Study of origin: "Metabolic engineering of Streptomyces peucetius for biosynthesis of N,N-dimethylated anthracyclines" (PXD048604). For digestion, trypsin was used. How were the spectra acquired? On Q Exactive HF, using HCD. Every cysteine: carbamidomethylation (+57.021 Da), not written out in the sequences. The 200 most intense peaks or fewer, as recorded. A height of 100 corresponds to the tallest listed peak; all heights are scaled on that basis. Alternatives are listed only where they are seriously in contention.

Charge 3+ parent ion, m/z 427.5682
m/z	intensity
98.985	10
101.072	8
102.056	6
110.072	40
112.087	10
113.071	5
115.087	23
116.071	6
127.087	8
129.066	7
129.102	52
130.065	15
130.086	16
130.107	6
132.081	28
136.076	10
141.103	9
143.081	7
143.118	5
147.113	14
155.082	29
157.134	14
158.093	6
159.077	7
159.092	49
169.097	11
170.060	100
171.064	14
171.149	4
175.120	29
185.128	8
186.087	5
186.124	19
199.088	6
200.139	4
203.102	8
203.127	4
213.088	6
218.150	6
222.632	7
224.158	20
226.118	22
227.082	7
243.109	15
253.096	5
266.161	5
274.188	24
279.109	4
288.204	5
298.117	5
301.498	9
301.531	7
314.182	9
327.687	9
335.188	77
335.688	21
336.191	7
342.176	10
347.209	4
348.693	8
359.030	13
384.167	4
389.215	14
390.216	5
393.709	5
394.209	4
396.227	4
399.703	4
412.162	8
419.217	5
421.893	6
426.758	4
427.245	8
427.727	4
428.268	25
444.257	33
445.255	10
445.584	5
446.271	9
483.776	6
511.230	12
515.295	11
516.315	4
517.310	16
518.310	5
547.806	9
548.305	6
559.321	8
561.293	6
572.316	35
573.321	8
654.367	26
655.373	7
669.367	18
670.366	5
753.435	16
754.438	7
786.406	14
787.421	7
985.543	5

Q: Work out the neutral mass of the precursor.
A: 1279.683 Da, found by subtracting 1.00728 from the m/z and multiplying the difference by 3.

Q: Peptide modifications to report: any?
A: No modification to report.

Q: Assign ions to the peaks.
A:
y_1 +K: 147.11
y_2 +A: 218.15
y_4 +GN: 389.22
y_5 +K: 517.31
y_6 +H: 654.37
y_6++: 327.69
y_7 +V: 753.44
y_9++ +NV: 483.78
y_11++ +GA: 547.81
y_1-H2O: 129.10
y_1-NH3: 130.09
y_2-H2O: 200.14
y_3-H2O: 314.18
b_4-NH3: 412.16
b_5-NH3: 511.23
precursor-NH3+++: 421.89
internal GAN: 243.11
internal GANV: 342.18
immonium H: 110.07
immonium W: 159.09
y_1-H2O isotope: 130.11
y_4 isotope: 390.22
y_5 isotope: 518.31
y_11++ isotope: 548.31
y_6 isotope: 655.37
y_7 isotope: 754.44

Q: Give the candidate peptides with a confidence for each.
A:
#1 WGANVVHKGNAK [0.99]

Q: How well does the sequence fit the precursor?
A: The expected m/z is 427.5668, making the error +3.3 ppm.